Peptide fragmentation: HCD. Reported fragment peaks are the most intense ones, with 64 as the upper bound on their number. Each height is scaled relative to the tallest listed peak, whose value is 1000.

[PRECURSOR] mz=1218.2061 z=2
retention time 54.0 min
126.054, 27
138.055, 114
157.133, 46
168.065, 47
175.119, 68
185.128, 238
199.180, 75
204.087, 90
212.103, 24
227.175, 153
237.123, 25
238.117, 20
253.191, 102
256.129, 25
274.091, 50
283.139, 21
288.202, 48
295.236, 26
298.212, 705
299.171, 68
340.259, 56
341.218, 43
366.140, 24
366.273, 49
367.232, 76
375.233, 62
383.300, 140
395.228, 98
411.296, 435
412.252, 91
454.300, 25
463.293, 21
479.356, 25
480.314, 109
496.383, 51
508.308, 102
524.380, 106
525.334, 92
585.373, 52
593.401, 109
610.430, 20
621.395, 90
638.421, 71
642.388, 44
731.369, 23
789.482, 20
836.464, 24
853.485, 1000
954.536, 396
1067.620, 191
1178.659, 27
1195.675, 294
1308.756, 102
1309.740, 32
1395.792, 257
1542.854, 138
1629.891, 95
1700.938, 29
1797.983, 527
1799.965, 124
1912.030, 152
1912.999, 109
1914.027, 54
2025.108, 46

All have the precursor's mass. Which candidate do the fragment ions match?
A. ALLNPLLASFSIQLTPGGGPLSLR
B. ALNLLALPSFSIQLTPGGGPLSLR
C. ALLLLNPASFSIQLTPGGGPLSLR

C, sequence ALLLLNPASFSIQLTPGGGPLSLR. b and y ions matched: 17 for A, 17 for B and 22 for C.

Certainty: 0.99
Peak annotations:
ion	m/z
a2	157.133
y1	175.119
b2	185.128
internal-LL-CO	199.180
internal-NP	212.103
internal-LL	227.175
internal-PAS-H2O	238.117
internal-PAS	256.129
internal-NPA	283.139
y2	288.202
b3	298.212
internal-LLL	340.259
internal-LLN	341.218
y3	375.233
a4	383.300
b4	411.296
internal-LLLN	454.300
a5	496.383
b5	524.380
y5	585.373
a6	610.430
b6-NH3	621.395
b6	638.421
y6	642.388
b8-NH3	789.482
y9-NH3	836.464
y9	853.485
y10	954.536
y11	1067.620
y12-NH3	1178.659
y12	1195.675
y13	1308.756
y14	1395.792
y15	1542.854
y16	1629.891
y17	1700.938
y18	1797.983
y19	1912.030
y20	2025.108